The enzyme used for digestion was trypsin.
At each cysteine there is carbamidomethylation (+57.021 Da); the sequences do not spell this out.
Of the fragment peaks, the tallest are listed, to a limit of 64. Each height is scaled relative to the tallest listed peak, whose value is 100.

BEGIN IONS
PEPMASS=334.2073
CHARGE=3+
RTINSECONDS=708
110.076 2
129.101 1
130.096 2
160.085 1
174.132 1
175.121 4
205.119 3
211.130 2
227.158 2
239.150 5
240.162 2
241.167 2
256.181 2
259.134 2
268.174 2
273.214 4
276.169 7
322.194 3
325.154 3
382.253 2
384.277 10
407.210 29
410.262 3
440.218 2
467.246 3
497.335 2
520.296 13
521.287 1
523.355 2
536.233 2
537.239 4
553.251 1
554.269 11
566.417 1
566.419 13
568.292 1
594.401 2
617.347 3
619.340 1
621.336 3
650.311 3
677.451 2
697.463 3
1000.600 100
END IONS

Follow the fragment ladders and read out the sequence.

The precursor at m/z 334.2073, charge 3+, has a neutral mass of 999.600 Da.

y ladder, read from the C-terminal end, beginning with water plus a proton (19.018):
y1 175.121: +156.103 = R
y2 276.169: +101.048 = T
y3 407.210: +131.041 = M
y4 520.296: +113.086 = L/I
y5 617.347: +97.051 = P
From the last y ion up to MH+: 383.26 = an unread stretch

b series, N-terminal end first, starting from the mass of a proton (1.007):
b2 256.181: +255.174 = maybe R + V; order not shown
b3 384.277: +128.096 = K
b5 594.401: +210.124 = maybe L/I + P; order not shown
Subtracting water and the last b ion from MH+: 388.20 = an unread stretch

Putting the steps together: [255.174 Da]KPLMTR. This is not a full sequence. L = Leu or Ile.

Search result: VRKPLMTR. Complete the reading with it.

Gap 255.174 -> VR (255.170)
Peptide mass: 999.601 Da (calculated).

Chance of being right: 99%
Matched peaks: 407.210 = y3, 566.419 = a5, 520.296 = y4, 384.277 = b3, 276.169 = y2, 239.150 = b2-NH3, 175.121 = y1, 617.347 = y5, 241.167 = b4++, 256.181 = b2, 594.401 = b5